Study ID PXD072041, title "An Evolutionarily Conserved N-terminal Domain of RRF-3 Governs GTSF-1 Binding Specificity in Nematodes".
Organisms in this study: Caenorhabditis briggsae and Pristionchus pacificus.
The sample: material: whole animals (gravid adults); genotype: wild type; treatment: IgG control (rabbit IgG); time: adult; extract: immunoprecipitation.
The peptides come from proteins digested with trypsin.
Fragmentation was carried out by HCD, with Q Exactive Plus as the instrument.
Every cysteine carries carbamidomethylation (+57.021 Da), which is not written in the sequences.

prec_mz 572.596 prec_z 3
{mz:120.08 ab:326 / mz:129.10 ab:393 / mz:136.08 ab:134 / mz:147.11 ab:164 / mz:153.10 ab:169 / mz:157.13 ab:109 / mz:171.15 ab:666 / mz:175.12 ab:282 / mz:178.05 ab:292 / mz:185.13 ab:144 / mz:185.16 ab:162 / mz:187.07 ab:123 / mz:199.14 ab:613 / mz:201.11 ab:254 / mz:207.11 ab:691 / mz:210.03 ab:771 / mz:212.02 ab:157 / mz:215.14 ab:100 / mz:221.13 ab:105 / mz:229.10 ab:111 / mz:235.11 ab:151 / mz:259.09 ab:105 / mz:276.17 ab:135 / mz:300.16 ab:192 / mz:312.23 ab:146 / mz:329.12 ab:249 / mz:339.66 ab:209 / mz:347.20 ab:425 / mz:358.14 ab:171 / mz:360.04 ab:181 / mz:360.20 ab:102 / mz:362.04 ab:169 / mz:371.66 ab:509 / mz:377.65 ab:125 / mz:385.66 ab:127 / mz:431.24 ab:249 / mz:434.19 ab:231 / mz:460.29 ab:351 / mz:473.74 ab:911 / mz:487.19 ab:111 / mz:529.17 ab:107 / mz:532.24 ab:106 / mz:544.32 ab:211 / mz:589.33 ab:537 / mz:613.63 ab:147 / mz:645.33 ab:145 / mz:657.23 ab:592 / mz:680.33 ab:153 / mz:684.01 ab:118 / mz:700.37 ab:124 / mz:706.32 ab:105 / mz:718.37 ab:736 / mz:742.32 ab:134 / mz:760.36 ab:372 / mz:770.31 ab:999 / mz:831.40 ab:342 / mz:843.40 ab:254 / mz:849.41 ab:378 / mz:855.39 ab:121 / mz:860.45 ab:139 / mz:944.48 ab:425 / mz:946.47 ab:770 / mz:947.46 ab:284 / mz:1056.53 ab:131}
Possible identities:
1. M[+15.9949]DEHQIPMEELATR (prob. 0.99)
Modified residues: oxidation on M1 | Chemical formula: C70H114N20O26S2 | Theoretical neutral mass: 1714.7655 Da | Protein: Sodium/potassium-transporting ATPase subunit alpha (WBGene00102400, A0A2A6CRG1) | Species: Pristionchus pacificus | Precursor neutral mass: 1714.766 Da | Order taken from the database: M1-H4
What each peak is:
mz,ion
157.13,LA-28 internal
175.12,y(1)
185.13,LA internal
201.11,PM-28 internal
229.10,PM internal
259.09,EE internal
276.17,y(2)
329.12,b(5)^2
347.20,y(3)
358.14,PME internal
385.66,b(6)^2
434.19,b(7)^2
460.29,y(4)
473.74,y(8)^2
487.19,PMEE internal
529.17,b(4)
589.33,y(5)
657.23,b(5)
700.37,y(6)-18
718.37,y(6)
742.32,a(6)
770.31,b(6)
831.40,y(7)-18
849.41,y(7)
946.47,y(8)